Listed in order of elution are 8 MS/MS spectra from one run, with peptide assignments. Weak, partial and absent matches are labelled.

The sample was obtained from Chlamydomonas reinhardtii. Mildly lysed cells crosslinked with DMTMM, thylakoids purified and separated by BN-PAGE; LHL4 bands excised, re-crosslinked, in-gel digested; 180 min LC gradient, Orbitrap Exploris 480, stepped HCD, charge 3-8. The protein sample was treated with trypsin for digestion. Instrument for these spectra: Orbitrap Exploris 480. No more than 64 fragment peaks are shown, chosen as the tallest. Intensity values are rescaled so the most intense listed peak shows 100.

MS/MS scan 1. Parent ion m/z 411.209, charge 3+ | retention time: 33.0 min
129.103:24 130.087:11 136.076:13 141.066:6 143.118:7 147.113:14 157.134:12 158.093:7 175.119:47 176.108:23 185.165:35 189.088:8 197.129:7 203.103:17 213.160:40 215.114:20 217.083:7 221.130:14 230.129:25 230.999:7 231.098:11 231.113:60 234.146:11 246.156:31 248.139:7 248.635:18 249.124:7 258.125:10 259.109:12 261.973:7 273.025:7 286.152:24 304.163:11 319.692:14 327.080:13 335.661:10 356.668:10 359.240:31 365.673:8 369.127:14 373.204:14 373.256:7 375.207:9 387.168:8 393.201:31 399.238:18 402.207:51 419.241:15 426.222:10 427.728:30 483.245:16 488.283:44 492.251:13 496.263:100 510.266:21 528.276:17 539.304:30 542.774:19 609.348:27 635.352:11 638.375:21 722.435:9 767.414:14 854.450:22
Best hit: FTESEVIH(+57.02)GR
Estimated probability: 0.75
Assignments: 158.093 [y1-17], 175.119 [y1], 215.114 [y2-17], 221.130 [a2], 231.113 [b2-18], 249.124 [b2], 319.692 [y5^2+], 375.207 [y6-18^2+], 426.222 [y3], 427.728 [y7^2+], 483.245 [y8-18^2+], 492.251 [y8^2+], 539.304 [y4], 542.774 [y9^2+], 638.375 [y5], 767.414 [y6], 854.450 [y7]

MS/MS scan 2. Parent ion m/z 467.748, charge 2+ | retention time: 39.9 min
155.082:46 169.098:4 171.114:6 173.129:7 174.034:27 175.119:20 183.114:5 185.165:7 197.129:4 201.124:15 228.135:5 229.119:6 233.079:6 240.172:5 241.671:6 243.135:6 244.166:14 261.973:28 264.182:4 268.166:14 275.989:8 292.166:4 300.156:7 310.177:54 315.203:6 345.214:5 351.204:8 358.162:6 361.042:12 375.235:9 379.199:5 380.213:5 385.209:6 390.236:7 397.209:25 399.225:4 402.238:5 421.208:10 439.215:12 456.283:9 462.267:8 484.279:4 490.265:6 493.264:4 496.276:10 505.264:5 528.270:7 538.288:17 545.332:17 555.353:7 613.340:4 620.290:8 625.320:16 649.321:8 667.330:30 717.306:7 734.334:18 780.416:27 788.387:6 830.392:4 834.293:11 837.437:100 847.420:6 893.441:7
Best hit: PGIEVEYK
Estimated probability: 0.99
Bonds covered: 7 of 7
Assignments: 155.082 [b2], 171.114 [internal-GI], 201.124 [internal-EV-28], 229.119 [internal-EV], 240.172 [a3], 243.135 [internal-IE], 268.166 [b3], 292.166 [y2-18], 300.156 [internal-GIE], 310.177 [y2], 358.162 [internal-EVE], 379.199 [b4-18], 397.209 [b4], 399.225 [internal-GIEV], 421.208 [y3-18], 439.215 [y3], 496.276 [b5], 538.288 [y4], 625.320 [b6], 649.321 [y5-18], 667.330 [y5], 780.416 [y6], 788.387 [b7], 837.437 [y7]

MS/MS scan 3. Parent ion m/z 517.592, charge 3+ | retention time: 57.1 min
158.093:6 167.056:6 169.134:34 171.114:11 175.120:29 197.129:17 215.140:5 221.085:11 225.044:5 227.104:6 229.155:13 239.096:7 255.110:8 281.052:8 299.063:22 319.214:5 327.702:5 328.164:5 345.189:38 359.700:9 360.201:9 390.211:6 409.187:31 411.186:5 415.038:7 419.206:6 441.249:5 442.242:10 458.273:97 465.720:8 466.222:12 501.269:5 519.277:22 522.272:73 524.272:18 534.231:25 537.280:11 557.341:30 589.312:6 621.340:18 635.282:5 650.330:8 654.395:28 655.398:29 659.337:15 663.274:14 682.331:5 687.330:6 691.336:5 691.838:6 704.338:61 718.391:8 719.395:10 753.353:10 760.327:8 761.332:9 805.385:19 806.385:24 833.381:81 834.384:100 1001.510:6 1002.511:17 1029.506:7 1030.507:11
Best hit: GIDRFDEPVLSM(+15.99)R
Estimated probability: 0.99
Bonds covered: 9 of 12
Taxon: Chlamydomonas reinhardtii
Assignments: 158.093 [y1-17], 171.114 [b2], 175.120 [y1], 327.702 [y6-64^2+], 345.189 [y3-64], 359.700 [y6^2+], 409.187 [y3], 419.206 [internal-DRF], 442.242 [b4], 458.273 [y4-64], 465.720 [b8^2+], 522.272 [y4], 534.231 [internal-DRFD], 557.341 [y5-64], 589.312 [b5], 621.340 [y5], 654.395 [y6-64], 704.338 [b6], 718.391 [y6], 805.385 [a7], 833.381 [b7], 1001.510 [a9], 1029.506 [b9]

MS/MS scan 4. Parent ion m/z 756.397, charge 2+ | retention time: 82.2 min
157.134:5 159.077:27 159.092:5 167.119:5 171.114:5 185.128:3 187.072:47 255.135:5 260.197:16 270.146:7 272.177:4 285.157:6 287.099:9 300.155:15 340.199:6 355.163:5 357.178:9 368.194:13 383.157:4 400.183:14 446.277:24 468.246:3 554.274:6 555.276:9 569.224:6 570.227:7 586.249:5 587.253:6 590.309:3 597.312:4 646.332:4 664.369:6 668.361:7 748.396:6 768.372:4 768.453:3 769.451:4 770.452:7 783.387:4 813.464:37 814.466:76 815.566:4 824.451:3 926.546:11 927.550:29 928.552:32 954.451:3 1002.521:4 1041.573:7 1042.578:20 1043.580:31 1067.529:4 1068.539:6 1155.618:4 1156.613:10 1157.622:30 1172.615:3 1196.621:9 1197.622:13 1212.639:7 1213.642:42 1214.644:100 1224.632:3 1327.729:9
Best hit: DALGNDIKAGE(-18.01)WLK
Estimated probability: 0.65
Assignments: 159.077 [a2], 159.092 [immonium W], 187.072 [b2], 260.197 [y2], 285.157 [internal-LGN], 287.099 [internal-GND], 300.155 [b3], 357.178 [b4], 368.194 [internal-KAGE(-18.01)], 400.183 [internal-LGND], 446.277 [y3], 569.224 [b6-17], 586.249 [b6], 813.464 [y7], 926.546 [y8], 1041.573 [y9], 1155.618 [y10], 1212.639 [y11]

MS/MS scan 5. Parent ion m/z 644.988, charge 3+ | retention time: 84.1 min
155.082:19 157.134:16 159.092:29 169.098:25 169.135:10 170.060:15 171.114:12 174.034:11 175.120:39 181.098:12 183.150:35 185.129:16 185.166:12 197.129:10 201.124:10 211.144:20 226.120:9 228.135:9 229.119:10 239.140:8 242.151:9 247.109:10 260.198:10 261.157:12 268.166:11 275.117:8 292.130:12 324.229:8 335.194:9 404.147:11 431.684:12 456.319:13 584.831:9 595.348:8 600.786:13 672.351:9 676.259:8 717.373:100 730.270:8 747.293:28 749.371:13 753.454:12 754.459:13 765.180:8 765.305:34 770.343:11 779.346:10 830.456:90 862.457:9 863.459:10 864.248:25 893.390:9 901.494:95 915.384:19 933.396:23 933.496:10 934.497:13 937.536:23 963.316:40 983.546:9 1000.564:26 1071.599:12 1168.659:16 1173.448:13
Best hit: QYEADSAPAVALKATME(-18.01)R
Estimated probability: 0.20
Next best: QYEADSAPAVALKAT(-18.01)MER - 0.05
The peaks do not settle the modification site.
Assignments for the first candidate: 157.134 [internal-AL-28], 169.098 [internal-AP], 171.114 [internal-AV], 175.120 [y1], 185.129 [internal-AL], 242.151 [internal-AVA], 268.166 [internal-PAV], 292.130 [b2], 404.147 [b3-17], 584.831 [y11^2+], 676.259 [b6-18], 717.373 [y6], 747.293 [b7-18], 765.305 [b7], 830.456 [y7], 901.494 [y8], 915.384 [b9-18], 933.396 [b9], 983.546 [y9-17], 1000.564 [y9], 1071.599 [y10], 1168.659 [y11]

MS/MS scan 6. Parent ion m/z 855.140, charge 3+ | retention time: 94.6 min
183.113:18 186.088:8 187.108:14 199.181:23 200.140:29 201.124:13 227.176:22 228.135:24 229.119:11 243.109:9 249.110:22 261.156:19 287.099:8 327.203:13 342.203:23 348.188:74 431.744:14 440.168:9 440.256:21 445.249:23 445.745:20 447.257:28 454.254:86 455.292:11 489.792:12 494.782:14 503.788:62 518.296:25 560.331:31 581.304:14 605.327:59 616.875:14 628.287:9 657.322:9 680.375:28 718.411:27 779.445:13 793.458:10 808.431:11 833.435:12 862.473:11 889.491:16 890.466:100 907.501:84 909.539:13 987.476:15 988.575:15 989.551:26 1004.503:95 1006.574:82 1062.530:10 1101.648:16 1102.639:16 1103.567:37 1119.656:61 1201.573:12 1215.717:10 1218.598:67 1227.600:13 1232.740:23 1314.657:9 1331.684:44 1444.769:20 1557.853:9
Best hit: QVVE(-18.01)VGGQKVLLLDVNGDISAVSNK
Estimated probability: 0.40
Assignments: 183.113 [internal-IS-18], 186.088 [internal-GQ], 187.108 [internal-VS], 199.181 [internal-LL-28], 200.140 [a2], 201.124 [internal-IS], 227.176 [internal-LL], 228.135 [b2], 229.119 [internal-LD], 243.109 [internal-GGQ], 261.156 [y2], 287.099 [internal-NGD], 327.203 [b3], 342.203 [internal-LLD], 348.188 [y3], 445.249 [b9-18^2+], 445.745 [b9-17^2+], 447.257 [y4], 454.254 [b9^2+], 494.782 [b10-18^2+], 503.788 [b10^2+], 518.296 [y5], 560.331 [b11^2+], 605.327 [y6], 616.875 [b12^2+], 718.411 [y7], 833.435 [y8], 889.491 [b9-18], 890.466 [y9], 907.501 [b9], 987.476 [y10-17], 989.551 [b10-17], 1004.503 [y10], 1006.574 [b10], 1101.648 [b11-18], 1103.567 [y11], 1119.656 [b11], 1201.573 [y12-17], 1215.717 [b12-17], 1218.598 [y12], 1232.740 [b12], 1314.657 [y13-17], 1331.684 [y13], 1444.769 [y14], 1557.853 [y15]

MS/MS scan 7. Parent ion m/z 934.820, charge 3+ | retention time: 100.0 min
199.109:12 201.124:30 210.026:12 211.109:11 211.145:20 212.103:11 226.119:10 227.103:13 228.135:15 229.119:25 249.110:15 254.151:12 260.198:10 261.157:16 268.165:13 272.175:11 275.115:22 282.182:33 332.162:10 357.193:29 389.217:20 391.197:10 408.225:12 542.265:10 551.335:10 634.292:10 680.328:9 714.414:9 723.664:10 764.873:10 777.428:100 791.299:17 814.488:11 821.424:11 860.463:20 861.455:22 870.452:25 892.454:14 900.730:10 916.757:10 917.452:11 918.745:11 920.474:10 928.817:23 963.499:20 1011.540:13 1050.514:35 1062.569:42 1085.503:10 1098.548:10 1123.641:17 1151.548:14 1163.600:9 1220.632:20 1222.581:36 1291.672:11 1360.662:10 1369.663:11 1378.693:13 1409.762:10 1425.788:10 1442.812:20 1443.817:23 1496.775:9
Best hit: EVVAGHDGTWVAHPALVPIAMEIFNK with an M+1 precursor
Estimated probability: 0.90
Bonds covered: 8 of 25
Taxon: Chlamydomonas reinhardtii
Assignments: 201.124 [a2], 211.109 [b2-18], 228.135 [internal-VAG], 229.119 [b2], 261.157 [y2], 282.182 [internal-PAL], 357.193 [internal-WVA], 391.197 [y6^2+], 408.225 [y3], 542.265 [internal-PIAME], 680.328 [b13^2+], 870.452 [b17^2+], 928.817 [parent-17^3+], 1062.569 [y9], 1151.548 [b11], 1222.581 [b12], 1425.788 [y13-17], 1442.812 [y13], 1443.817 [y13 isotope]

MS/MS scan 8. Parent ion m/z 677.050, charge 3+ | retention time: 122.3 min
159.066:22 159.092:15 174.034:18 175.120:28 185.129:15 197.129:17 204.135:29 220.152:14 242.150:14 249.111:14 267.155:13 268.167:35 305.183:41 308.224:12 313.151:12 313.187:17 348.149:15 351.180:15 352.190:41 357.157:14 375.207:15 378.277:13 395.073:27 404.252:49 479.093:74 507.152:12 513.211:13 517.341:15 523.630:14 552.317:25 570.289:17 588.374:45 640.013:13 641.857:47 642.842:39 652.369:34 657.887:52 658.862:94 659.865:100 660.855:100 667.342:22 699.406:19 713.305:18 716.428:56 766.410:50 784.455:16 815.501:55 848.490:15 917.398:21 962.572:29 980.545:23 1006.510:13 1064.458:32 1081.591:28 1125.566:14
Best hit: QLAPIEPVVTTLVDYLTR with an M+1 precursor
Estimated probability: 0.99
Bonds covered: 10 of 17
Taxon: Chlamydomonas reinhardtii
Assignments: 175.120 [y1], 242.150 [b2], 313.187 [b3], 552.317 [y4], 652.369 [b6], 667.342 [y5], 766.410 [y6], 848.490 [b8], 980.545 [y8], 1081.591 [y9]